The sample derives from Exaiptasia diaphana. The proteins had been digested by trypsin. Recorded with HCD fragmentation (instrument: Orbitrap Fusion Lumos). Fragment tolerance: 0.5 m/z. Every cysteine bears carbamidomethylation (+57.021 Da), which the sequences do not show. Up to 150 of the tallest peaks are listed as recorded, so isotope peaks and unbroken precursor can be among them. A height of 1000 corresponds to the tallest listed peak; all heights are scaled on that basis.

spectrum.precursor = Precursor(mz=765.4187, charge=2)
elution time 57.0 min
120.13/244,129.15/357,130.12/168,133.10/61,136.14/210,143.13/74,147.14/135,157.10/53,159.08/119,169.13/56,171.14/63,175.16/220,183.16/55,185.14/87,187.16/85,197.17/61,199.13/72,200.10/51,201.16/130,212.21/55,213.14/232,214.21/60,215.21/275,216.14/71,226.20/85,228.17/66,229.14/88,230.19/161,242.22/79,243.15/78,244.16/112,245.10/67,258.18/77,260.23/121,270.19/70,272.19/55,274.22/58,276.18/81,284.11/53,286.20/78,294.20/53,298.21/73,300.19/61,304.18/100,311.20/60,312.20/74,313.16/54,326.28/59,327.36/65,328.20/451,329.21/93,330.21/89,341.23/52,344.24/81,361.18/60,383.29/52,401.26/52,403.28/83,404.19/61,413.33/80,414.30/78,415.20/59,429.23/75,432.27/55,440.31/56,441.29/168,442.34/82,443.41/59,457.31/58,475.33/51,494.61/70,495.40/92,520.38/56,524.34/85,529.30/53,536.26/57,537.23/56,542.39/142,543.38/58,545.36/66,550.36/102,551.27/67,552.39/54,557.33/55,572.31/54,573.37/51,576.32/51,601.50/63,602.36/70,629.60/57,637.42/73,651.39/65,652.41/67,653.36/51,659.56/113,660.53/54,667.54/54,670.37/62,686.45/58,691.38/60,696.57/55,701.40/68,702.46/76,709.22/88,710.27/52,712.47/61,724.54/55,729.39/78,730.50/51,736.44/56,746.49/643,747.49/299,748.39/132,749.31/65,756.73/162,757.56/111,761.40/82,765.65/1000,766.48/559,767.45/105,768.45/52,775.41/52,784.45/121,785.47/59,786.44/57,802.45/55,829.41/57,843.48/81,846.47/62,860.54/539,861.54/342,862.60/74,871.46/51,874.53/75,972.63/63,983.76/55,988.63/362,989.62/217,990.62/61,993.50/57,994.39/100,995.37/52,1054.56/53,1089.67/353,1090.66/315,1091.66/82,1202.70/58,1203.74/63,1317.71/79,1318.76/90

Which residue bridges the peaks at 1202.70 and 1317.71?
Spacing 115.01 -> aspartate (D), residue mass 115.03.

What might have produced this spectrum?
1) [+42.0106]-AVDLTKNPVFVER (0.99)

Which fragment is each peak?
120.13 -> Imm-F, 175.16 -> y1, 185.14 -> a2, 213.14 -> b2, 286.20 -> y2-H2O, 300.19 -> a3, 304.18 -> y2, 328.20 -> b3, 403.28 -> y3, 413.33 -> a4, 441.29 -> b4, 524.34 -> b5-H2O, 542.39 -> b5, 543.38 -> b5 iso1, 550.36 -> y4, 652.41 -> b6-H2O, 670.37 -> b6, 746.49 -> y6, 747.49 -> y6 iso1, 756.73 -> p-H2O²⁺, 784.45 -> b7, 785.47 -> b7 iso1, 843.48 -> y7-NH3, 860.54 -> y7, 861.54 -> y7 iso1, 988.63 -> y8, 989.62 -> y8 iso1, 1089.67 -> y9, 1202.70 -> y10, 1317.71 -> y11

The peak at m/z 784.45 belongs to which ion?
The peak at m/z 784.45 is b7: the first 7 residues (AVDLTKN), charge 1+.